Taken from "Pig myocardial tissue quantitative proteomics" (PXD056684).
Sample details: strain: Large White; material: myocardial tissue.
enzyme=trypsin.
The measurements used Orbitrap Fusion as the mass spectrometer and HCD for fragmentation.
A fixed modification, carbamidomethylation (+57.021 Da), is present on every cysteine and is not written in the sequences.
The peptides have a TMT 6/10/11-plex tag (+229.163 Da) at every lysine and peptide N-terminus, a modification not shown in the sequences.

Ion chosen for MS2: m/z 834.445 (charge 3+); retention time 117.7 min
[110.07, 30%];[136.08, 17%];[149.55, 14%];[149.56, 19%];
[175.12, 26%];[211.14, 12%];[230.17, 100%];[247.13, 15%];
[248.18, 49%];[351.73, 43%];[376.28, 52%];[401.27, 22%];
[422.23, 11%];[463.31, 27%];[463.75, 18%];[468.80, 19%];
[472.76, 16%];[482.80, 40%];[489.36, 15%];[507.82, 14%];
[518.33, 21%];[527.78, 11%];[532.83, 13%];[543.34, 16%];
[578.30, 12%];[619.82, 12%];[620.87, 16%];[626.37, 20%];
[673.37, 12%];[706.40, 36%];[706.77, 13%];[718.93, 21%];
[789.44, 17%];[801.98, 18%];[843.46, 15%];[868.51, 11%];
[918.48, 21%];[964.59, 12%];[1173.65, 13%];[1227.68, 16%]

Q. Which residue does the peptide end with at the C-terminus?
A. Residue: lysine (K).

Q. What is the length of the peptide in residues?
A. Number of residues: 17.

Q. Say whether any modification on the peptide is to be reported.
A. The answer is no.

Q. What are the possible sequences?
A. LEAYHTQTTPLVEYYSK, 0.99

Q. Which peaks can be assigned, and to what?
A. imm H 110.07 | imm Y 136.08 | tag ion 230.17 | y1 376.28 | b5^2 422.23 | y2 463.31 | b6-H2O^2 463.75 | b6^2 472.76 | b7-H2O^2 527.78 | b3 543.34 | b8-H2O^2 578.30 | y3 626.37 | b4 706.40 | y4 789.44 | b5 843.46 | y5 918.48 | y8 1227.68

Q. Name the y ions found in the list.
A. y1, y2, y3, y4, y5 and y8.

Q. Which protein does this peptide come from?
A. Adenylate kinase 3 (A0A8A0RTK6), residues 127 to 143; the same sequence is also encoded elsewhere (other genes: 2).